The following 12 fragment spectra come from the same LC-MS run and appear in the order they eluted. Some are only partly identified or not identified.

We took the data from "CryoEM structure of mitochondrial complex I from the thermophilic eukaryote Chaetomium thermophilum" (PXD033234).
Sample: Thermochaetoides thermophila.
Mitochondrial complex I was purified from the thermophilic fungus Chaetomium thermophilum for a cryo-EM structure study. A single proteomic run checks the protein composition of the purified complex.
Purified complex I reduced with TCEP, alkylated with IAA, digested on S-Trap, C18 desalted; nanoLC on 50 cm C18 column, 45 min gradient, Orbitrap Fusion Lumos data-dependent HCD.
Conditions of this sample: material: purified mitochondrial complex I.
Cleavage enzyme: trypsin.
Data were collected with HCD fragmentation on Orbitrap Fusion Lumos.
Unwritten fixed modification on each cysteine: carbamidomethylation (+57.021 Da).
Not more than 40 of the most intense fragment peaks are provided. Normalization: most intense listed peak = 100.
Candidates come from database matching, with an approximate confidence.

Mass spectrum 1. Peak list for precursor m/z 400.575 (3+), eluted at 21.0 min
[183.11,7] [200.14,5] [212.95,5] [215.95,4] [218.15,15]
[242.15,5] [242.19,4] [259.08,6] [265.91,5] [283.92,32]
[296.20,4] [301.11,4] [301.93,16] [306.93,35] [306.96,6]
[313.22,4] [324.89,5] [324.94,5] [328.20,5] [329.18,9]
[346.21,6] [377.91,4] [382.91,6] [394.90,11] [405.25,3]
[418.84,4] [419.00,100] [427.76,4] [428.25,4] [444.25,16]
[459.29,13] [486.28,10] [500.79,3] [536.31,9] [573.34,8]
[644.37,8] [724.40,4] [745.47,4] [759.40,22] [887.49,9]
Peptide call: KALKDANLQAK (very strong, 99%)
Theoretical neutral mass: 1198.7034 Da | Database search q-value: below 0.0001
Peak annotations: 759.40 -> y7; 444.25 -> y8(2+); 218.15 -> y2; 459.29 -> y4; 394.90 -> precursor-NH3(3+); 329.18 -> y3-NH3; 887.49 -> y8; 536.31 -> y10(2+); 644.37 -> y6; 573.34 -> y5; 183.11 -> b2-NH3; 346.21 -> y3; 328.20 -> y3-H2O; 200.14 -> b2; 313.22 -> b3; 428.25 -> int ALKD; 301.11 -> int DAN; 724.40 -> b7-NH3; 427.76 -> b8(2+); 296.20 -> b3-NH3; 500.79 -> y9(2+)

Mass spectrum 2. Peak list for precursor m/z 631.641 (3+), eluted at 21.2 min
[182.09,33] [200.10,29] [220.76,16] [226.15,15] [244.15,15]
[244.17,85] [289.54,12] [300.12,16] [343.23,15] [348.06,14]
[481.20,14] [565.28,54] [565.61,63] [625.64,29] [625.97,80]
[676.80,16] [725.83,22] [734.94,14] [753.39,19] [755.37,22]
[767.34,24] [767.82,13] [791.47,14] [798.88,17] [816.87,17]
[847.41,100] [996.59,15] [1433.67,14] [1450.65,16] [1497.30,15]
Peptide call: QAPSDAAKDQQGTHDVPK (strong, 90%)
Theoretical neutral mass: 1891.9024 Da | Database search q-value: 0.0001
Peak annotations: 847.41 -> y16(2+); 244.17 -> y2; 625.97 -> precursor-NH3(3+); 565.61 -> y16(3+) 13C; 565.28 -> y16(3+); 182.09 -> b2-H2O; 625.64 -> precursor-H2O(3+); 200.10 -> b2; 767.34 -> b15-NH3(2+); 755.37 -> y14(2+); 753.39 -> y7; 816.87 -> b16-NH3(2+); 798.88 -> y15(2+); 300.12 -> int PSD; 226.15 -> y2-H2O; 343.23 -> y3; 481.20 -> b5-H2O

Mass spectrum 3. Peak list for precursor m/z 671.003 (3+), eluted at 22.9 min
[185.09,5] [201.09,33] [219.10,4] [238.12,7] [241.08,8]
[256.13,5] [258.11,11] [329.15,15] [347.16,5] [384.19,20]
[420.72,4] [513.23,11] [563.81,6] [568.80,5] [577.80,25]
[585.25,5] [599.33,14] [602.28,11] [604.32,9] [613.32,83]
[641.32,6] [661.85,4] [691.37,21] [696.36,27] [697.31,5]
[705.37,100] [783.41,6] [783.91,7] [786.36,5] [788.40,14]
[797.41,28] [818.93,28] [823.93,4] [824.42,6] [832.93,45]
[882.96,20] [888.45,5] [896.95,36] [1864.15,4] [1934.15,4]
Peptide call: RAQRQAEAAATAPSPSAQEA (strong, 90%)
Theoretical neutral mass: 2009.9879 Da | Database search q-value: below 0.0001
Peak annotations: 705.37 -> b14(2+); 613.32 -> b12(2+); 832.93 -> b17(2+); 896.95 -> b18(2+); 201.09 -> y2-H2O; 797.41 -> b16(2+); 696.36 -> b14-H2O(2+); 577.80 -> b11(2+); 384.19 -> int PSAQ; 329.15 -> y3-H2O; 788.40 -> b16-H2O(2+); 258.11 -> int QE; 602.28 -> y6; 513.23 -> int PSAQE; 604.32 -> b12-H2O(2+); 238.12 -> int APS-H2O; 347.16 -> y3; 888.45 -> b18-NH3(2+); 256.13 -> int APS; 185.09 -> int PS; 786.36 -> y8; 568.80 -> b11-H2O(2+); 585.25 -> y6-NH3; 219.10 -> y2; 420.72 -> b7(2+); 661.85 -> b13(2+)

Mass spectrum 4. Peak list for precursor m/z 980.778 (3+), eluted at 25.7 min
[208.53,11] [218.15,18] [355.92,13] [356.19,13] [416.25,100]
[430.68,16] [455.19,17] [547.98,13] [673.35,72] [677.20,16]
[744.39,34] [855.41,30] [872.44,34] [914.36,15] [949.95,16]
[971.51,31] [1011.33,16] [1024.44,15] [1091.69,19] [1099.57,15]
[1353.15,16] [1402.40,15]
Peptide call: AGPDNPTSGTGSPSNSGNNEQVQAGAEPTAK (strong, 90%)
Theoretical neutral mass: 2939.3129 Da | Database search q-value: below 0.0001
Peak annotations: 416.25 -> y4; 673.35 -> y7; 872.44 -> y9; 744.39 -> y8; 971.51 -> y10; 855.41 -> y9-NH3; 218.15 -> y2; 455.19 -> b5; 1099.57 -> y11; 1024.44 -> b12-H2O; 356.19 -> int QVQ

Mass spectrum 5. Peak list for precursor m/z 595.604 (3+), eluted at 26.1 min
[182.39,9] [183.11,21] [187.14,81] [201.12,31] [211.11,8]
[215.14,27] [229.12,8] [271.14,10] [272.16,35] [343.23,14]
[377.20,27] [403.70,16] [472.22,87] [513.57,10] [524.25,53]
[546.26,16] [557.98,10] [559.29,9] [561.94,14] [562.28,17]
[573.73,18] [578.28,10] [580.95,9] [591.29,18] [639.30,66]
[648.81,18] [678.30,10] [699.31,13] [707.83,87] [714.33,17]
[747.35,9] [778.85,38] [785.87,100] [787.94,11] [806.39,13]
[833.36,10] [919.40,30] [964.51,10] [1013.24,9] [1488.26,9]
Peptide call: EVEMDMREM(ox)TDRVK (weak, 50%); EVEMDM(ox)REMTDRVK (weak, 40%)
Same sequence; the site is what is uncertain.
Peak annotations (first sequence): 778.85 -> y12(2+); 201.12 -> a2; 591.29 -> y9(2+); 648.81 -> y10(2+); 714.33 -> y11(2+); 559.29 -> y9-CH4SO(2+); 229.12 -> b2; 211.11 -> b2-H2O

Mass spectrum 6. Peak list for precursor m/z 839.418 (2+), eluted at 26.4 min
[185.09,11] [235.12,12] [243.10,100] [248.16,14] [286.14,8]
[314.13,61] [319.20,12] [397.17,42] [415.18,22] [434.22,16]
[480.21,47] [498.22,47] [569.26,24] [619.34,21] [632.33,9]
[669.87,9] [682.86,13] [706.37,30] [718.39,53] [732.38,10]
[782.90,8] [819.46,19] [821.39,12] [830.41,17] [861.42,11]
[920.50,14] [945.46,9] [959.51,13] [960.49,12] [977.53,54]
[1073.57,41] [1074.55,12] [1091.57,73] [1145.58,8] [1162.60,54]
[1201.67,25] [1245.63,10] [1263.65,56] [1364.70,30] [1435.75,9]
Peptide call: (ac)-AEATTANGTLSGKDATK (very strong, 99%)
Theoretical neutral mass: 1676.8217 Da | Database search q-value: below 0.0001
Peak annotations: 243.10 -> b2; 1091.57 -> y11; 314.13 -> b3; 1263.65 -> y13; 977.53 -> y10; 1162.60 -> y12; 498.22 -> b5-H2O; 397.17 -> b4-H2O; 1364.70 -> y14; 706.37 -> y7; 569.26 -> b6-H2O; 415.18 -> b4; 619.34 -> y6; 819.46 -> y8; 830.41 -> precursor-H2O(2+); 434.22 -> y4; 920.50 -> y9; 248.16 -> y2; 959.51 -> y10-H2O; 682.86 -> y14(2+); 1074.55 -> y11-NH3; 960.49 -> y10-NH3; 319.20 -> y3; 1245.63 -> y13-H2O; 1435.75 -> y15; 632.33 -> y13(2+); 286.14 -> a3; 782.90 -> y16(2+); 1145.58 -> y12-NH3

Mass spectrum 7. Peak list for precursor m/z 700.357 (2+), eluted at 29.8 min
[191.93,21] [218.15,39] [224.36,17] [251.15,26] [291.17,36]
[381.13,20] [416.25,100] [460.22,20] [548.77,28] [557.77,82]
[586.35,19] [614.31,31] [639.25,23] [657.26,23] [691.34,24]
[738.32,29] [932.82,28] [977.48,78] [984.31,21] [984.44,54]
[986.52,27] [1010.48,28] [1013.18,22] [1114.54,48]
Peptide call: TAIHSIEEEVGSK (strong, 90%)
Theoretical neutral mass: 1398.6991 Da | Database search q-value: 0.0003
Peak annotations: 557.77 -> y10(2+); 977.48 -> y9; 1114.54 -> y10; 291.17 -> y3; 614.31 -> y11(2+); 548.77 -> y10-H2O(2+); 1010.48 -> b9; 251.15 -> int IH

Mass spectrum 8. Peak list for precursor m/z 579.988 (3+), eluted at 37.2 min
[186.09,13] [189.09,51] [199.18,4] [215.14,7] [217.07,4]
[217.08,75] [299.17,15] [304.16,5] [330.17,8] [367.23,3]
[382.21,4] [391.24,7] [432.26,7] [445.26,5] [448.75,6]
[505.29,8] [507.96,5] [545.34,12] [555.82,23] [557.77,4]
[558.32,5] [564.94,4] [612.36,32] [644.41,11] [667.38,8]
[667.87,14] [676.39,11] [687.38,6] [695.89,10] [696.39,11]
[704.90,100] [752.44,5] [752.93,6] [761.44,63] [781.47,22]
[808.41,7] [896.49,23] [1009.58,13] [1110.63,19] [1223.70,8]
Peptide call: SEIGQLTLDHVLKER (very strong, 99%)
Theoretical neutral mass: 1736.9421 Da | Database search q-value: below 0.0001
Peak annotations: 704.90 -> y12(2+); 217.08 -> b2; 761.44 -> y13(2+); 189.09 -> a2; 612.36 -> y10(2+); 555.82 -> y9(2+); 896.49 -> y7; 781.47 -> y6; 1110.63 -> y9; 299.17 -> int IGQ; 667.87 -> y11-NH3(2+); 1009.58 -> y8; 186.09 -> int GQ; 545.34 -> y4; 644.41 -> y5; 676.39 -> y11(2+); 696.39 -> y12-NH3(2+); 695.89 -> y12-H2O(2+); 330.17 -> b3; 667.38 -> y11-H2O(2+); 1223.70 -> y10; 505.29 -> y8(2+); 391.24 -> y6(2+); 432.26 -> y3; 215.14 -> int LT; 752.93 -> y13-NH3(2+); 448.75 -> y7(2+); 304.16 -> y2; 752.44 -> y13-H2O(2+); 507.96 -> y13(3+)

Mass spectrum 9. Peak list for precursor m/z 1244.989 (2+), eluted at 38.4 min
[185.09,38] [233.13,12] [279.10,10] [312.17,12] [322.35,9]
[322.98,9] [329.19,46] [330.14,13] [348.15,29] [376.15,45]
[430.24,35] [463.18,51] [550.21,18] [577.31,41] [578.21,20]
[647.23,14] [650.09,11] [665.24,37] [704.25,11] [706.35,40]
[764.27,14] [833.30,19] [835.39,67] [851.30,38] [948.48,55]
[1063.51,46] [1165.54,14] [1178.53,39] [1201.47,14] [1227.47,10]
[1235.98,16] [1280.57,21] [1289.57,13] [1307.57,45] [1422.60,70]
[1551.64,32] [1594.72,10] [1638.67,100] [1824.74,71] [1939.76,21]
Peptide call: SPYDSDGESEDEDDIEEFTGPR (very strong, 99%)
Theoretical neutral mass: 2487.9674 Da | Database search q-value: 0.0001
Peak annotations: 1638.67 -> y14; 1824.74 -> y16; 1422.60 -> y12; 835.39 -> y7; 948.48 -> y8; 463.18 -> b4; 329.19 -> y3; 1063.51 -> y9; 1307.57 -> y11; 376.15 -> int PYD; 577.31 -> y5; 706.35 -> y6; 1178.53 -> y10; 185.09 -> b2; 851.30 -> b8; 665.24 -> b6; 430.24 -> y4; 1551.64 -> y13; 348.15 -> b3; 1939.76 -> y17; 578.21 -> int PYDSD; 833.30 -> b8-H2O; 550.21 -> b5; 1235.98 -> precursor-H2O(2+); 1201.47 -> y21(2+); 647.23 -> b6-H2O; 330.14 -> b3-H2O; 1289.57 -> y11-H2O; 312.17 -> y3-NH3; 704.25 -> b7-H2O; 279.10 -> int YD

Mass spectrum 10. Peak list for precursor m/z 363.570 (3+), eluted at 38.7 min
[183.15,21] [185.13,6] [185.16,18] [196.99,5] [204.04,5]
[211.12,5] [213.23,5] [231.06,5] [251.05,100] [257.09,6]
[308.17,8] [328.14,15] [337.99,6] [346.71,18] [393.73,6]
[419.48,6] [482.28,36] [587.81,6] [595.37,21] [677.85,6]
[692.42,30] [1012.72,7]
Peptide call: ALVLPIGHIR (strong, 90%)
Theoretical neutral mass: 1087.6866 Da | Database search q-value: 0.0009
Peak annotations: 482.28 -> y4; 692.42 -> y6; 595.37 -> y5; 346.71 -> y6(2+); 308.17 -> int IGH; 185.13 -> b2

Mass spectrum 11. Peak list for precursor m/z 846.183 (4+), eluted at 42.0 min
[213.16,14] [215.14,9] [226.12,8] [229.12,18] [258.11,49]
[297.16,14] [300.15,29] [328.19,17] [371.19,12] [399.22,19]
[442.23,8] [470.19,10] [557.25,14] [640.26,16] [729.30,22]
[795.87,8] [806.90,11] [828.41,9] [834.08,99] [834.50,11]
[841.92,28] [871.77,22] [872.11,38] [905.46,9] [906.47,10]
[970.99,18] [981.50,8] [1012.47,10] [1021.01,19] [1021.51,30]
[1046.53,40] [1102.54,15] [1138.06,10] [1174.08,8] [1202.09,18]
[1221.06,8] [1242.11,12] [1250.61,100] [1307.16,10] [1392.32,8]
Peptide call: GAEIADIVLPGAAYTEKAGTYVNTEGRVQMTR (strong, 90%)
Theoretical neutral mass: 3380.7035 Da | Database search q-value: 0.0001
Peak annotations: 1250.61 -> y23(2+); 834.08 -> y23(3+); 258.11 -> b3; 1046.53 -> b21(2+); 872.11 -> y24(3+) 13C; 1021.51 -> y18(2+) 13C; 300.15 -> int IAD; 841.92 -> y15(2+); 871.77 -> y24(3+); 399.22 -> int ADIV; 1021.01 -> y18(2+); 229.12 -> int DI; 1202.09 -> y22(2+); 328.19 -> int DIV; 1102.54 -> y19(2+); 297.16 -> int PGAA; 213.16 -> int IV; 557.25 -> b6; 1242.11 -> y23-NH3(2+); 371.19 -> b4; 1138.06 -> y20(2+); 1307.16 -> y24(2+); 905.46 -> b19-H2O(2+); 442.23 -> b5; 226.12 -> int PGA

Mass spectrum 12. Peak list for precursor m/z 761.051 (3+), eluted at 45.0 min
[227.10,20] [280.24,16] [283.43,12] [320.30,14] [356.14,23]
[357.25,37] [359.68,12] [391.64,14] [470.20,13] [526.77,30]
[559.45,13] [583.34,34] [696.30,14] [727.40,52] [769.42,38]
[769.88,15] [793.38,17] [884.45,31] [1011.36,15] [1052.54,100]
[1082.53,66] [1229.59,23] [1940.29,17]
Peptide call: KAADVLEPEEFPADWPEPLK (strong, 90%)
Theoretical neutral mass: 2280.1314 Da | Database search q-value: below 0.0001
Peak annotations: 1052.54 -> y9; 1082.53 -> b10; 727.40 -> b7; 769.42 -> y6; 357.25 -> y3; 583.34 -> y5; 884.45 -> y7; 526.77 -> y9(2+); 1229.59 -> b11; 356.14 -> int EPE; 227.10 -> int EP; 696.30 -> int PADWPE; 470.20 -> int PADW